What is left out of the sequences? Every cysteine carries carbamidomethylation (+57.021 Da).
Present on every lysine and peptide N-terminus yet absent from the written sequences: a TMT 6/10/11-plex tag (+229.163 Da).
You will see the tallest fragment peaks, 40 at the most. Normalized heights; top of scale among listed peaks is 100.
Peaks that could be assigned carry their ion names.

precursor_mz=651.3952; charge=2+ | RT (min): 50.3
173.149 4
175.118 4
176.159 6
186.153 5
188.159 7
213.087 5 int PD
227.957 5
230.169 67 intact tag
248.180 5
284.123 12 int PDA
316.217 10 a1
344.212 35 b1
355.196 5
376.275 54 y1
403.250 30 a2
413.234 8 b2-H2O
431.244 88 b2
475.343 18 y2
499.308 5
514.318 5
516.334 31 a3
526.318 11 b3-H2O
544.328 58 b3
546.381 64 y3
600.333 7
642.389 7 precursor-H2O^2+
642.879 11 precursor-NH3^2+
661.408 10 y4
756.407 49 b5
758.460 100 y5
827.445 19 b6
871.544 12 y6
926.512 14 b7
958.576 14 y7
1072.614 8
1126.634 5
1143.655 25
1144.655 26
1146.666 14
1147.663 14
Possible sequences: {"NSLPDAVK": "99%"}
PTMs: only the fixed ones; Formula: C52[13C]8H102N12[15N]2O17; Calculated monoisotopic mass: 1300.7756 Da; Mass error: +0.2 ppm; Explained intensity: 83%; Cleavages seen: 7 of 7; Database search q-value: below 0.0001; Protein match: Eukaryotic translation initiation factor 6 (eIF6, P56538); Protein positions: 86-93; Stretches of unproven order: none

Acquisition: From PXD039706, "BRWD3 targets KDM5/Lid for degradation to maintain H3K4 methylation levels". The sample comes from Drosophila melanogaster. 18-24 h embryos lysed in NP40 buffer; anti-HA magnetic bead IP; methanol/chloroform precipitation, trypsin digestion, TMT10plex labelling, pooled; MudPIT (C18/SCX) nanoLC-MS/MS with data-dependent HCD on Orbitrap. The sample: material: embryos; time: 18-24 h after egg laying; extract: anti-HA immunoprecipitation; mixed conditions: BRWD3-HA IP and Oregon-R control IP, 3 replicates each. The protease used was trypsin. How were the spectra acquired? On Orbitrap Fusion, using HCD.